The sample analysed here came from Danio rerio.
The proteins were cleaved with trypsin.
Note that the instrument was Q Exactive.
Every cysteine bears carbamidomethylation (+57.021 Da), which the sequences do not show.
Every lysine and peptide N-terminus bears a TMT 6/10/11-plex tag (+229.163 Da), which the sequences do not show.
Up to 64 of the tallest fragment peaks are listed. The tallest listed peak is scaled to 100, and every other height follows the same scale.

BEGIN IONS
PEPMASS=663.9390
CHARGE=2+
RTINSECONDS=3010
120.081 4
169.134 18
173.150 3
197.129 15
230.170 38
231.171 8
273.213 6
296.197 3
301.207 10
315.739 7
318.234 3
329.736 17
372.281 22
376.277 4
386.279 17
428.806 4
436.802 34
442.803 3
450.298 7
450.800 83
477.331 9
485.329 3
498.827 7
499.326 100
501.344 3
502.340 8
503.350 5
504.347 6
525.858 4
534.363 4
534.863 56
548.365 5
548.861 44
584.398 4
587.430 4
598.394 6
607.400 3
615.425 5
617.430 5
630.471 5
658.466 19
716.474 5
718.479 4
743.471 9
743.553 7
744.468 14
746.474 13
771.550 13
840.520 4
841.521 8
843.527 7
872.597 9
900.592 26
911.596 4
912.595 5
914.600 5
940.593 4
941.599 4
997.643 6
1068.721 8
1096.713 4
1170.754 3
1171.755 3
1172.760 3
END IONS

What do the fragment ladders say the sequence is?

The 2+ precursor ion, m/z 663.9390, has neutral mass 1325.863 Da.

The b series goes from the N-terminus, and its starting value is a proton (1.007):
b1 301.207: +300.200 = A with the terminal +229.16
b2 658.466: +357.259 = K(+229.16)
b3 771.550: +113.084 = L/I
b4 900.592: +129.042 = E
b5 997.643: +97.051 = P
b6 1096.713: +99.070 = V
Last b -> MH+ - H2O (whole peptide): 212.15 = a mass that would fit L/I + V

Together the steps give AKLEPV<gap 212.15>, with each open stretch written as its mass. Any L could be I.

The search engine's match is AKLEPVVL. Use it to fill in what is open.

The gap of 212.15 is VL, calculated 212.152.
Its calculated mass is 1325.869 Da, and the precursor gives 1325.863.

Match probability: 0.99
Fragment matches: 231.17 y2 | 301.21 b1 | 658.47 b2 | 771.55 b3 | 900.59 b4 | 450.80 b4++ | 997.64 b5 | 499.33 b5++ | 1096.71 b6 | 548.86 b6++ | 598.39 b7++ | 273.21 a1 | 630.47 a2 | 743.55 a3 | 872.60 a4 | 1068.72 a6 | 169.13 PV-CO internal | 197.13 PV internal | 296.20 PVV internal | 230.17 tag ion